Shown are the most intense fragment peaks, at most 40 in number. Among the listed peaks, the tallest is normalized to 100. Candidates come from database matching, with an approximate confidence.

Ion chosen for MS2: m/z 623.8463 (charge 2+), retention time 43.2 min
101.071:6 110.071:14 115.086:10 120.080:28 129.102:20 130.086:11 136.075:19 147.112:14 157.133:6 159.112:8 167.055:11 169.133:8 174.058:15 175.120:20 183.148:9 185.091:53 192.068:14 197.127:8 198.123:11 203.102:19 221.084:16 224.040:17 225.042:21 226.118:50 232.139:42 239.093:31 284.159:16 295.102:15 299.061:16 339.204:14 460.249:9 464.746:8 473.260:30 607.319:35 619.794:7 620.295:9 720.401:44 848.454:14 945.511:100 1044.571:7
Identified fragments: {"101.071": "Imm-Q", "120.080": "Imm-F", "169.133": "VP-CO internal", "175.120": "y1", "185.091": "b2-H2O", "197.127": "VP internal", "198.123": "PQ-CO internal", "203.102": "b2", "226.118": "PQ internal", "232.139": "y2", "284.159": "b3-H2O", "339.204": "PQI internal", "460.249": "y4", "464.746": "y8-NH3 2+", "473.260": "y8 2+", "607.319": "y5", "720.401": "y6", "848.454": "y7", "945.511": "y8", "1044.571": "y9"}
Plausible peptides:
- TTVPQIFIDGR	0.90
Mods: none
Formula: C56H91N15O17
Calculated monoisotopic mass: 1245.6717 Da
Precursor mass error: +5.1 ppm
Matched intensity: 65%
Bond coverage: 8 of 10
Precursor neutral mass: 1245.678 Da
Order not fixed by the main ion series: I8-D9

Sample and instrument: The digest was prepared with trypsin. Tandem mass spectra were obtained on Q Exactive HF.